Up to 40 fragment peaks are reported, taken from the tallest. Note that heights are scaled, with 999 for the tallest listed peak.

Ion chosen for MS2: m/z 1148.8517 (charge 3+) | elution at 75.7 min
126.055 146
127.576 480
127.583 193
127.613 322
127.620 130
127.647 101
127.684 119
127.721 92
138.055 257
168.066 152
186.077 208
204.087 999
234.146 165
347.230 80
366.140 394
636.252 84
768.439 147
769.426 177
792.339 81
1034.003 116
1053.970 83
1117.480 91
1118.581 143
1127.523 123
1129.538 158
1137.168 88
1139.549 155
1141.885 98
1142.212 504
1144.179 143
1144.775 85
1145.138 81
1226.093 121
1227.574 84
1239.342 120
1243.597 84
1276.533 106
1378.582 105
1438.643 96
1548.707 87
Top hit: EC(cam)ENC(cam)DC(cam)LQGFQ(deam)LTHSLGGGTGSGM(ox)GTLLISK [25%]; else EC(cam)ENC(cam)DC(cam)LQGFQLTHSLGGGTGSGM(ox)GTLLISK selected as M+1 [15%]
The extra dalton could be deamidation or an isotope peak.
Neutral mass: 3443.533 Da
Peaks accounted for (first sequence):
234.146: y2
347.230: y3
1118.581: y23++

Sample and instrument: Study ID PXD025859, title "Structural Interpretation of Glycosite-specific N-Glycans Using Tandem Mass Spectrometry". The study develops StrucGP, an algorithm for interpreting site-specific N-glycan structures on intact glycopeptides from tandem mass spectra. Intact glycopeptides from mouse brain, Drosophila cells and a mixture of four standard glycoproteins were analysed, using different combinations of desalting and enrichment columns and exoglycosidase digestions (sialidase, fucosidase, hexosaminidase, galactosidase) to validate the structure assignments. Conditions of this sample: organism: Mus musculus; material: brain; treatment: sialidase. Protein cleavage by trypsin. Acquired on Orbitrap Fusion Lumos with HCD.